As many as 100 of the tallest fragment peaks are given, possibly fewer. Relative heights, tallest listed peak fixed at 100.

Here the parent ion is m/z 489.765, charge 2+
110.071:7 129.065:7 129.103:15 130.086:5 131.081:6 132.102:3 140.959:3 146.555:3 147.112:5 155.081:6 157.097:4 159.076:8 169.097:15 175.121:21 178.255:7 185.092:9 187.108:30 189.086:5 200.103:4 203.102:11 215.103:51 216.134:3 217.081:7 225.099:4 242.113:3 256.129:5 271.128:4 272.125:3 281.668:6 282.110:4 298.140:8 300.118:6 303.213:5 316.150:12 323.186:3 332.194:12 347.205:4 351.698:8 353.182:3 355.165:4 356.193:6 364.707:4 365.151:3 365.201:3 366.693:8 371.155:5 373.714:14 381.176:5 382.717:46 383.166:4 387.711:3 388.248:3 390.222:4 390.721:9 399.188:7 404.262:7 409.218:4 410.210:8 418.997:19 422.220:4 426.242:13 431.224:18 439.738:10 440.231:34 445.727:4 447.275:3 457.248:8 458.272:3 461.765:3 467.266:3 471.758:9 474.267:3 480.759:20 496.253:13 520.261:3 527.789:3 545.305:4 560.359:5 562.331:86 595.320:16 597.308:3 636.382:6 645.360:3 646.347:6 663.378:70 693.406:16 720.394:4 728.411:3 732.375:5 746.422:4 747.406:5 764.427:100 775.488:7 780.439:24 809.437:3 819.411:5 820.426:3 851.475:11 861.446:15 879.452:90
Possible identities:
- VDTTASTKR 0.99
Calculated monoisotopic mass: 977.5142 Da
Intensity explained: 64%
Bond coverage: 7 of 8
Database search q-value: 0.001
Organism: Homo sapiens
Ion assignments:
- y1, 175.121
- y2, 303.213
- y3, 404.262
- y5, 562.331
- y5^2, 281.668
- y6, 663.378
- y6^2, 332.194
- y7, 764.427
- y7^2, 382.717
- y8, 879.452
- y8^2, 440.231
- b2, 215.103
- b3, 316.150
- y4-NH3, 474.267
- y5-NH3, 545.305
- y6-NH3, 646.347
- y6-H2O^2, 323.186
- y7-H2O, 746.422
- y7-NH3, 747.406
- y7-H2O^2, 373.714
- y8-H2O, 861.446
- y8-H2O^2, 431.224
- b3-H2O, 298.140
- b4-H2O, 399.188
- a2, 187.108
- precursor-H2O^2, 480.759
- AS-CO internal, 131.081
- AS internal, 159.076
- TT-H2O internal, 185.092
- ST internal, 189.086
- TT internal, 203.102
- DT internal, 217.081

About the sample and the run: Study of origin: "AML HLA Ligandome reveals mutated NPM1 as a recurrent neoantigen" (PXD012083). Sample organism: Homo sapiens. No protease step here; the peptides were measured undigested. Dissociation method: HCD.